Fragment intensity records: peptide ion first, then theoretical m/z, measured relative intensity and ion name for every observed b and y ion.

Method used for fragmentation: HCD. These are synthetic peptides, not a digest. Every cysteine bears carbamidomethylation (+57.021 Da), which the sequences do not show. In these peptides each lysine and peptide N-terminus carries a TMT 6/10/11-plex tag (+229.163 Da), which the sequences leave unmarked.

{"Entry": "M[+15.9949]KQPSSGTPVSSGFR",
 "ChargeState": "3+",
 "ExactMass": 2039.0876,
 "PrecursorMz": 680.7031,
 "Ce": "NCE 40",
 "mz_array": [175.1190,322.1874,367.7354,375.2007,377.2056,379.2088,431.7647,466.2408,523.8071,553.2729,567.3231,595.8338,646.3577,652.3413,744.4183,749.3940,832.4519,850.4418,859.9610,862.5221,907.4632,933.4952,994.4952,1081.5272,1178.5801,1306.6385],
 "intensity_array": [423,38,38,38,38,77,96,115,38,269,19,58,154,115,38,808,289,77,77,19,269,19,346,212,1000,135],
 "ann": ["y1","y2","b2++","y7++","b1","y3","b3++","y4","b5++","y5","b6++","b7++","b8++","y6","b10++","y7","y14++","y8","b13++","b3","y9","b14++","y10","y11","y12","y13"]}

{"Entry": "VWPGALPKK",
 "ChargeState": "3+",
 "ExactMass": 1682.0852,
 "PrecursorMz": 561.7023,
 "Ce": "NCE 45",
 "mz_array": [329.2386,376.2757,415.7968,472.3389,507.8574,515.3179,536.3682,584.8945,612.3707,669.3922,677.9342,733.5336,740.4293,830.5864,853.5134,943.6705,1071.7290,1168.7819],
 "intensity_array": [1000,350,270,110,40,370,70,320,10,150,40,50,150,350,60,40,40,70],
 "ann": ["b1","y1","y3++","y4++","y5++","b2","y6++","y7++","b3","b4","y8++","y2","b5","y3","b6","y4","y6","y7"]}

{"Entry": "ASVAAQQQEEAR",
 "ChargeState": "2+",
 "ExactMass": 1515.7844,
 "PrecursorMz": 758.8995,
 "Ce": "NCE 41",
 "mz_array": [175.1190,246.1561,301.2073,375.1987,388.2393,487.3078,504.2412,558.3448,629.3820,632.2998,757.4406,760.3584,885.4991,888.4170,959.4541,1013.5577,1030.4912,1129.5596,1142.6003,1216.5917,1271.6429],
 "intensity_array": [660,770,520,280,710,570,60,1000,700,120,500,100,200,110,200,70,380,170,90,380,60],
 "ann": ["y1","y2","b1","y3","b2","b3","y4","b4","b5","y5","b6","y6","b7","y7","y8","b8","y9","y10","b9","y11","b10"]}

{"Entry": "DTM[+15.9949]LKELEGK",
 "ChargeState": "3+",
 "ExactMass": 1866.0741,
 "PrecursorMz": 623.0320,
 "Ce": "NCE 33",
 "mz_array": [345.1971,433.2972,562.3398,581.3658,596.8361,675.4238],
 "intensity_array": [1000,1000,1000,500,1000,500],
 "ann": ["b1","y2","y3","y6++","b6++","y4"]}

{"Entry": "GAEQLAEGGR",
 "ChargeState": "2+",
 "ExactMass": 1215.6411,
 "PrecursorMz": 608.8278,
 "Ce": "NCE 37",
 "mz_array": [175.1190,232.1404,287.1917,289.1619,358.2288,418.2045,487.2714,489.2416,602.3256,615.3300,728.4140,730.3842,799.4511,859.4268,928.4937,930.4639,985.5152],
 "intensity_array": [440,50,190,1000,200,100,440,150,130,920,550,260,460,110,400,140,110],
 "ann": ["y1","y2","b1","y3","b2","y4","b3","y5","y6","b4","b5","y7","b6","y8","b7","y9","b8"]}

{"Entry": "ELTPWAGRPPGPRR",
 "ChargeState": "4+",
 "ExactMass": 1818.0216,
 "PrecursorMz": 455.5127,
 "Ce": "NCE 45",
 "mz_array": [175.1190,243.1508,291.6772,331.2201,340.2036,359.2128,446.7648,472.2969,482.2834,573.3445,575.3231,582.3470,679.3998],
 "intensity_array": [410,20,30,330,70,1000,20,490,30,240,30,30,70],
 "ann": ["y1","y4++","y5++","y2","y6++","b1","y8++","b2","y9++","b3","y10++","y5","y6"]}

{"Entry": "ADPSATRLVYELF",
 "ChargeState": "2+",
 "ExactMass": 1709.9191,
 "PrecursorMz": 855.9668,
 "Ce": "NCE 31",
 "mz_array": [166.0863,279.1703,301.2073,416.2343,464.7561,513.2870,521.2982,570.8323,652.3640,671.3562,716.8853,773.4274,1295.6995,1410.7263],
 "intensity_array": [20,30,70,1000,30,30,20,40,40,30,300,280,560,30],
 "ann": ["y1","y2","b1","b2","b7++","b3","b8++","b9++","b10++","b5","b11++","b12++","y11","y12"]}

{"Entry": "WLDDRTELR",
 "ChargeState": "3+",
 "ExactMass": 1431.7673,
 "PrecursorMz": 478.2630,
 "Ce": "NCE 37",
 "mz_array": [175.1190,288.2030,337.7008,395.2143,416.2495,417.2456,458.2479,509.2698,518.2933,529.3336,573.2931,629.8351,644.3605,759.3875],
 "intensity_array": [150,220,250,1000,80,50,10,20,90,60,100,30,420,30],
 "ann": ["y1","y2","y5++","y6++","b1","y3","b5++","y8++","y4","b2","b7++","b8++","b3","b4"]}